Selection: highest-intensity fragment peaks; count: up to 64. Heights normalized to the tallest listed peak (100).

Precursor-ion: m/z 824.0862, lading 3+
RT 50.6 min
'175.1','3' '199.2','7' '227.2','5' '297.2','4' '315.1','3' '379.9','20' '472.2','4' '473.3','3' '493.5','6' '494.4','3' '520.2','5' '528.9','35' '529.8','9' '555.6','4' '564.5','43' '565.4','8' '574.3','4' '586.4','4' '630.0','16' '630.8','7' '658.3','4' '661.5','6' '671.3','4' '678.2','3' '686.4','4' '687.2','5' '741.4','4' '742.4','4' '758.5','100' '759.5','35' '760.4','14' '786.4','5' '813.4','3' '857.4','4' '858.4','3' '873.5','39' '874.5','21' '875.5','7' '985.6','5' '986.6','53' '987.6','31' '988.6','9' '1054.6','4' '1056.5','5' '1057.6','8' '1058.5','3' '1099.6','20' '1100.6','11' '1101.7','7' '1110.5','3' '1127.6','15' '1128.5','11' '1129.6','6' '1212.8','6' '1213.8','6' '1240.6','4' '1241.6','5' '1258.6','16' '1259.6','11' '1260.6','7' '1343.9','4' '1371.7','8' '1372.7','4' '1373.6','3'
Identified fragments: y7 at 758.5; y9 at 986.6; b11^2 at 564.5; y8 at 873.5; b10^2 at 528.9; y7 iso1 at 759.5; y9 iso1 at 987.6; y8 iso1 at 874.5; y7^2 at 379.9; y10 at 1099.6; b12 at 1258.6; b12^2 at 630.0; b11 at 1127.6; b12 iso1 at 1259.6; b11 iso1 at 1128.5; y10 iso1 at 1100.6; b13 at 1371.7; y11 at 1212.8; y11 iso1 at 1213.8; y6 at 661.5; b12-NH3 at 1241.6; b10 at 1056.5; b9 at 985.6; b7 at 786.4; b13^2 at 686.4; y7-NH3 at 741.4; b12-H2O at 1240.6; b3-H2O at 297.2; y5 at 574.3; y12 at 1343.9; b6 at 658.3; b13 iso1 at 1372.7; b8 at 857.4; b11-NH3 at 1110.5; b3 at 315.1; y1 at 175.1
Potential peptides: {"ISNPDMQAQAAMLIIDPSTGQIR": 0.99}
Theoretical neutral mass: 2469.2356 Da
Error: +0.5 ppm
Matched intensity: 78%
Cleavages seen: 15 of 22
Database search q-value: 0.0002
Protein's organism: Ruminiclostridium cellulolyticum
Residues whose order the peaks leave open: I1-N3, P4-M6, T19-I22

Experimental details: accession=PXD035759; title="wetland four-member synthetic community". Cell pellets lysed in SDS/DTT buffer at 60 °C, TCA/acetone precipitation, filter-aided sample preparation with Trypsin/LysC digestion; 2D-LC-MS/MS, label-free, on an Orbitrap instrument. Experimental condition: organism: Ruminiclostridium cellulolyticum + Desulfovibrio vulgaris + Methanospirillum hungatei + Methanosaeta concilii; strain: H10 + Hildenborough + JF-1 + GP6; material: cells (quad-culture cell pellet); medium: modified VM medium with 10 g/L cellulose. Proteins were digested with trypsin. The mass spectrometer used was LTQ Orbitrap Elite, with HCD as the fragmentation method. MS2 resolution: low (0.5 m/z tolerance).